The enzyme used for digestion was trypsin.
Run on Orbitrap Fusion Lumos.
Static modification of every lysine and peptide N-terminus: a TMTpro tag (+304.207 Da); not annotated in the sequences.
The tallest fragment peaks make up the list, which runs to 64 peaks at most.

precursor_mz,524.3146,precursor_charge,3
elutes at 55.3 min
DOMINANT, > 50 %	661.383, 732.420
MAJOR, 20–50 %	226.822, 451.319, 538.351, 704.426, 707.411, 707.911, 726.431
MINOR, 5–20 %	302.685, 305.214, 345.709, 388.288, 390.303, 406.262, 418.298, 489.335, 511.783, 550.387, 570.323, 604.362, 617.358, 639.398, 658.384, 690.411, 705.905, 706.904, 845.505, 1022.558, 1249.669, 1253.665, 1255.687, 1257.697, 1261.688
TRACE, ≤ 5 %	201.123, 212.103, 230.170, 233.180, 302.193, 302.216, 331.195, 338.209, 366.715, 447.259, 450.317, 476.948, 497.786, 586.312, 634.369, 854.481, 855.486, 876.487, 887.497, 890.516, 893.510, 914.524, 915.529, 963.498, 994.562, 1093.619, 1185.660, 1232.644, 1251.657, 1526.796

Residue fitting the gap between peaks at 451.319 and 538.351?
The residue mass of serine (S) is 87.032, which matches the gap of 87.032.

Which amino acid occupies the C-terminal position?
It is lysine (K).

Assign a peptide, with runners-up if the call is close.
1. IAN[Deamidated]GAISTSK: almost certain, 99%

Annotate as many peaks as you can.
IS internal 201.123, intact tag 305.214, a1 390.303, b1 418.298, y1 451.319, b2 489.335, y2 538.351, b3 604.362, y3 639.398, b4 661.383, a5 704.426, y4 726.431, b5 732.420, b6 845.505, b7-18 914.524

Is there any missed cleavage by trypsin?
Zero.

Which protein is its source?
Cell wall surface anchor family protein (Bd2872, Q6MJA9), residues 332 to 341.

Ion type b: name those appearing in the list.
b1, b2, b3, b4, b5 and b6.